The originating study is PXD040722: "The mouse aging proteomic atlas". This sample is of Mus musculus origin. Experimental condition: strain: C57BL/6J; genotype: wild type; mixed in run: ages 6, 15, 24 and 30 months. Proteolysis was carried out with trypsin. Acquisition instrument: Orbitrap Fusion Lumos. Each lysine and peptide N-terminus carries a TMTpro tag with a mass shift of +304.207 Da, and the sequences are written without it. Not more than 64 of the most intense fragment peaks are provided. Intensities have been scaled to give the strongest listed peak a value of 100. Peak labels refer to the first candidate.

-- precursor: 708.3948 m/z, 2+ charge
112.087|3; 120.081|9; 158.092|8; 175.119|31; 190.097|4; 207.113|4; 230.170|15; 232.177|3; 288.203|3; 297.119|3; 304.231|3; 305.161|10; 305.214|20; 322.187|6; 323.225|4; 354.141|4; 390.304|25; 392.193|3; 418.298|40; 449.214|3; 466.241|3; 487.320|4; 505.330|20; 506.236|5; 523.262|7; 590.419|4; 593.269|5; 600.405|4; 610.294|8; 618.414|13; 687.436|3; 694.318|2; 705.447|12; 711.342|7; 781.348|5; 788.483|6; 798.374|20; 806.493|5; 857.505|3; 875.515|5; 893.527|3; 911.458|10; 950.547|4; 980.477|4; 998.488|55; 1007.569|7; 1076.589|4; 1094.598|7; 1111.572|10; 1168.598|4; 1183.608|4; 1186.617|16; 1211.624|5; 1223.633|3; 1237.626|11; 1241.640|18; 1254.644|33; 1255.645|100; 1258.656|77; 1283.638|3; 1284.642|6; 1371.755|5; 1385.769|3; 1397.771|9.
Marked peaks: 112.087 is immonium R-NH3 | 120.081 is immonium F | 158.092 is y1-NH3 | 175.119 is y1 | 305.161 is y2-NH3 | 305.214 is tag ion | 322.187 is y2 | 390.304 is a1 | 392.193 is y3-NH3 | 418.298 is b1 | 449.214 is y4-NH3 | 466.241 is y4 | 487.320 is b2-H2O | 505.330 is b2 | 506.236 is y5-NH3 | 523.262 is y5 | 590.419 is a3 | 593.269 is y6-NH3 | 600.405 is b3-H2O | 610.294 is y6 | 618.414 is b3 | 687.436 is b4-H2O | 694.318 is y7-NH3 | 705.447 is b4 | 711.342 is y7 | 781.348 is y8-NH3 | 788.483 is b5-H2O | 798.374 is y8 | 806.493 is b5 | 875.515 is b6-H2O | 893.527 is b6 | 911.458 is y9 | 950.547 is b7 | 980.477 is y10-H2O | 998.488 is y10 | 1007.569 is b8 | 1076.589 is b9-H2O | 1094.598 is b9
Rank 1: ISISTSGGSFR (confident)
Monoisotopic mass: 1414.7741 Da
Share of listed intensity explained: 53%
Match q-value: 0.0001
Protein match: Keratin, type II cytoskeletal 5 (KRT5, P13647)
Protein positions: 74-84
Neutral mass: 1414.775 Da
Residues the ladder does not order: none